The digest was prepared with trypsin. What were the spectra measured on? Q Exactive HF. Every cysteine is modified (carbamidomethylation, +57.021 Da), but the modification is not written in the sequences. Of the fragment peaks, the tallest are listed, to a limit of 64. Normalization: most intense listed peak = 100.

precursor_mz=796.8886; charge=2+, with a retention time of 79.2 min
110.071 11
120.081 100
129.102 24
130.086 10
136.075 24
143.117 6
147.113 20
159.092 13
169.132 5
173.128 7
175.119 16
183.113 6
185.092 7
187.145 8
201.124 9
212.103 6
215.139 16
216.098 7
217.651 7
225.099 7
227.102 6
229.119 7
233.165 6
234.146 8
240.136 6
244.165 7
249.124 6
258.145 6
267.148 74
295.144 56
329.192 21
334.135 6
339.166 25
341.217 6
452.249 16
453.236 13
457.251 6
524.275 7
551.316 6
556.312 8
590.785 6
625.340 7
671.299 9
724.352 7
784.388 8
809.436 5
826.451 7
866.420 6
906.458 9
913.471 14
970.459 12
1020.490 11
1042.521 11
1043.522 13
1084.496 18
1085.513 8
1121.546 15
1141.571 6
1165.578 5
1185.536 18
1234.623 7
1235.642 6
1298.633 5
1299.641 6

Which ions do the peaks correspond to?
147.11  y1 +K
524.28  y4 +TFE
671.30  y5 +M[+15.9949]
784.39  y6 +I
970.46  y8 +GE
1084.50  y9 +N
1185.54  y10 +T
1298.63  y11 +L
295.14  b2 +FF
129.10  y1-H2O
130.09  y1-NH3
258.15  y2-H2O
906.46  y8-CH4SO
1121.55  y10-CH4SO
1234.62  y11-CH4SO
267.15  a2
187.15  LT-CO internal
215.14  LT internal
216.10  TN internal
249.12  TF internal
120.08  imm. F
1299.64  y11 13C

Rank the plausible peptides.
FFLTNGEIM[+15.9949]TFEK - 0.99